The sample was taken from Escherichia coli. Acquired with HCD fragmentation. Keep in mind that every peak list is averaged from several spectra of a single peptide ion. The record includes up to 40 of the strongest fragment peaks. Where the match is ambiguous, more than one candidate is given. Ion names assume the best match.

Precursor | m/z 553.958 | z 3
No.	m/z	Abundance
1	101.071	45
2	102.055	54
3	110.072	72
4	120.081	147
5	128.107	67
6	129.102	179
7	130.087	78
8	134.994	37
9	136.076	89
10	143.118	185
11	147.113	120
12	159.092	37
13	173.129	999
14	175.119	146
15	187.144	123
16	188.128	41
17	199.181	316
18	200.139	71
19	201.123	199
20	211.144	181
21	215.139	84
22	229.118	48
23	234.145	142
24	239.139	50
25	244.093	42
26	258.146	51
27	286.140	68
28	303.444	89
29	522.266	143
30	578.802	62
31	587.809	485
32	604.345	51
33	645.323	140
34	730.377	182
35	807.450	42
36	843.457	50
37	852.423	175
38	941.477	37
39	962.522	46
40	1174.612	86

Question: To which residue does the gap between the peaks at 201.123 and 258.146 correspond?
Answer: The observed gap, 57.023, agrees with the residue mass of glycine (G), 57.021.

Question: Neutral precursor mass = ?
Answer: 1658.852 Da. Working: subtract the proton mass 1.00728 from the m/z, then multiply by 3.

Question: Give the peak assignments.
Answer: 147.11 -> y1, 234.15 -> y2, 604.35 -> y5, 962.52 -> y8, 1174.61 -> y10, 587.81 -> y10^2, 645.32 -> y11^2, 730.38 -> y13^2, 201.12 -> b2, 258.15 -> b3, 129.10 -> y1-18, 130.09 -> y1-17, 578.80 -> y10-18^2, 173.13 -> a2, 200.14 -> KA internal, 229.12 -> ID internal, 286.14 -> GID internal, 102.06 -> E immonium, 159.09 -> W immonium

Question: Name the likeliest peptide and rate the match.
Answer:
* SIGIDPDTEKAWISK (firm)

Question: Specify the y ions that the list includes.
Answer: y1, y2, y5, y8, y10, y11 and y13.

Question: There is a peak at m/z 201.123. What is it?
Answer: m/z 201.123 is identified as b2, representing the first 2 residues (SI), charge 1+.